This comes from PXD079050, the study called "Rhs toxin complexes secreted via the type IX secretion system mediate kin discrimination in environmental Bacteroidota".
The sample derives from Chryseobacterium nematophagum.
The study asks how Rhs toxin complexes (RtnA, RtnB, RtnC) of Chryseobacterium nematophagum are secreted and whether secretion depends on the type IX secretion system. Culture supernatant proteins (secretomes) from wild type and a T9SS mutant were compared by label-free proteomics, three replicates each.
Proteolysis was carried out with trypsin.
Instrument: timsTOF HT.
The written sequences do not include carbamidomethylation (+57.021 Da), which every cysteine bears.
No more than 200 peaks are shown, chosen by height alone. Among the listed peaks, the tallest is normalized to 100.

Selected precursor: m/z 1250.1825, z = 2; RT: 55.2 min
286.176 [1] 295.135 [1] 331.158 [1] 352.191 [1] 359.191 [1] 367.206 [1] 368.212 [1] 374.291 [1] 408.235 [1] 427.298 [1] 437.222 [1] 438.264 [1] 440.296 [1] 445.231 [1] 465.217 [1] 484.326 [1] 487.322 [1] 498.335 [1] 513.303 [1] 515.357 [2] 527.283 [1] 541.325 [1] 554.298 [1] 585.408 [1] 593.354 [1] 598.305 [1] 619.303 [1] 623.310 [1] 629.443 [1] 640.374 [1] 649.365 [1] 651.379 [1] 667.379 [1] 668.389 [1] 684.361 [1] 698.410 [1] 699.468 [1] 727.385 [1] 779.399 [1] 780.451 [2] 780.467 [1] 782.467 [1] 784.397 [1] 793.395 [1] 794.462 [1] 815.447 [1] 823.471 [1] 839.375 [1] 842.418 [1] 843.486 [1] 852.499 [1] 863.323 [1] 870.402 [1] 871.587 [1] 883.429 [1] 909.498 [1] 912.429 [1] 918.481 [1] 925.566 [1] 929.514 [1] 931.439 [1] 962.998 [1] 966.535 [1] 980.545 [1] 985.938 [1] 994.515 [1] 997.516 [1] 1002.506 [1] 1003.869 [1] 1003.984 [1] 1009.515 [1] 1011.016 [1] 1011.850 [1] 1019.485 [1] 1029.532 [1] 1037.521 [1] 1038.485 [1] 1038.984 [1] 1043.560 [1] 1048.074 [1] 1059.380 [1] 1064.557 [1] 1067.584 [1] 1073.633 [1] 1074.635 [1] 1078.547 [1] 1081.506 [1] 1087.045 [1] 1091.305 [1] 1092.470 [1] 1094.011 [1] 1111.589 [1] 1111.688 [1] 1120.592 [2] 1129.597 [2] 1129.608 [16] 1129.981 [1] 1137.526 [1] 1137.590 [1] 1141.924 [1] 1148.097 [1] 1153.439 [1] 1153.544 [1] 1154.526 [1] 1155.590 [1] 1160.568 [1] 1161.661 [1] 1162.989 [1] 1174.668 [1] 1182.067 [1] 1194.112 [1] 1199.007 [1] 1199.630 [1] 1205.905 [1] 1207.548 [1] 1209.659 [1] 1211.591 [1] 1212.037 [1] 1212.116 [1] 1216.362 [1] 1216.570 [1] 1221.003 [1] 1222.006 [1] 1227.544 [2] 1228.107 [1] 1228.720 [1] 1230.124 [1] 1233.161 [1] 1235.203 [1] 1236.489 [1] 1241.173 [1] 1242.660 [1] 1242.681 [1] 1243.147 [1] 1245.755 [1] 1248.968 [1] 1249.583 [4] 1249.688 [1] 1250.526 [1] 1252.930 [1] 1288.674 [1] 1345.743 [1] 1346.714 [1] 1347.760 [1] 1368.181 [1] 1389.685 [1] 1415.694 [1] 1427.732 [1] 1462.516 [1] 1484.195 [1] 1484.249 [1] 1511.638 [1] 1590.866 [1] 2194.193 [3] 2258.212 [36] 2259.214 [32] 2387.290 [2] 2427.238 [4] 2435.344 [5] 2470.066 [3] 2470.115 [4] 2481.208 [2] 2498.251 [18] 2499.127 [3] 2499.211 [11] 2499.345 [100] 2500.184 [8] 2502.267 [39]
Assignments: y(5) = 515.357, y(11) = 1073.633, y(14) = 1345.743, y(17) = 1590.866, y(24) = 2258.212, y(24)^2 = 1129.608, b(6) = 554.298, b(7) = 667.379, b(8) = 780.467, b(9) = 909.498, b(10) = 966.535, b(11) = 1067.584, y(5)-17 = 498.335, y(22)-18^2 = 1043.560, b(7)-18 = 649.365, b(12)-17 = 1137.590, prec-18^2 = 1241.173, prec = 2499.345, b(7) isotope = 668.389, y(11) isotope = 1074.635, y(24) isotope = 2259.214
Rank 1: LQPGGTIIEGTSGNTGM(ox)GLALAAIIK 60%
Observed mass: 2498.350 Da